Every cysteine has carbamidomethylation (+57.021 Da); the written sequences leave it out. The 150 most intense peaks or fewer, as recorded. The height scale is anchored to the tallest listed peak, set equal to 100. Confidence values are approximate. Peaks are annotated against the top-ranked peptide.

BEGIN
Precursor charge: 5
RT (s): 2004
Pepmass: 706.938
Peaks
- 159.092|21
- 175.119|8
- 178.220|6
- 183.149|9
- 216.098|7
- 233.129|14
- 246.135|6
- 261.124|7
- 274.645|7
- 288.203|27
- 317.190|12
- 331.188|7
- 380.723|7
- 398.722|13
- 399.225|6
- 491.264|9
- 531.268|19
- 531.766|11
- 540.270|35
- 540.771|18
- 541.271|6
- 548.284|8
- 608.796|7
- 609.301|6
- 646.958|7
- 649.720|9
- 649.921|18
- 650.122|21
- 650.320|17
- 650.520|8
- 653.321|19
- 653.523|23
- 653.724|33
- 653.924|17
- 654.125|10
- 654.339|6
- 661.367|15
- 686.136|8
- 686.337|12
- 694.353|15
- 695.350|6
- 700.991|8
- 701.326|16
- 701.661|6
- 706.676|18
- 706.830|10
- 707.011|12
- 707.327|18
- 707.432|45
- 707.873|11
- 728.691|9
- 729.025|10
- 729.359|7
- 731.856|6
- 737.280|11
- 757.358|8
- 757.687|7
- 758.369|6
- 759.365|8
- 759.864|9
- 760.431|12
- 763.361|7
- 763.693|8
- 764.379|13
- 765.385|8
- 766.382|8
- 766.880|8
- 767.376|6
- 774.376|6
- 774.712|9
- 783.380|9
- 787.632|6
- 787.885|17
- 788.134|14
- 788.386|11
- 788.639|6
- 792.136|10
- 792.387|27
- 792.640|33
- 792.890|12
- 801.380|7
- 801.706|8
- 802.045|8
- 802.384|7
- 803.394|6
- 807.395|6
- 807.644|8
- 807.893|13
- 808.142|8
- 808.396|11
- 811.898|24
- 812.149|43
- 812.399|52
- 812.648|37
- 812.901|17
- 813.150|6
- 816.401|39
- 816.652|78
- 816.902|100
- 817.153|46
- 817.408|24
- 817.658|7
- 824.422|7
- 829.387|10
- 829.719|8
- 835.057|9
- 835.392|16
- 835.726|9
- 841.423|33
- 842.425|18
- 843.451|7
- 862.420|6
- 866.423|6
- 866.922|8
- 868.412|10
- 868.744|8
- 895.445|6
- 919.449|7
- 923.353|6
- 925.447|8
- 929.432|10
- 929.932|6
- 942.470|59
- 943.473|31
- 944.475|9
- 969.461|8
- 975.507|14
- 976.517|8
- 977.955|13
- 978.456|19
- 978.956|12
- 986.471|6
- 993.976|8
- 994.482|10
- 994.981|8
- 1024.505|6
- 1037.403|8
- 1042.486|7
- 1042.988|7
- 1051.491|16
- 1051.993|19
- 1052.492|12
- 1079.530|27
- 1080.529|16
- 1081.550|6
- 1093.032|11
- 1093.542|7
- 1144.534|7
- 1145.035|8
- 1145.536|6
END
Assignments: -
Shortlist: unassigned
Observed mass: 3529.654 Da

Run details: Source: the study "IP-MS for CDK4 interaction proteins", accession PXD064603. Sample from Homo sapiens. Sample conditions: strain: HEK-293T; material: cells; genotype: Flag empty vector; treatment: anti-Flag immunoprecipitation; time: 48 h after transfection; extract: Flag M2-agarose pull-down, SDS-PAGE. The proteins were cleaved with trypsin. Precursors were fragmented using HCD; instrument: Orbitrap Fusion Lumos.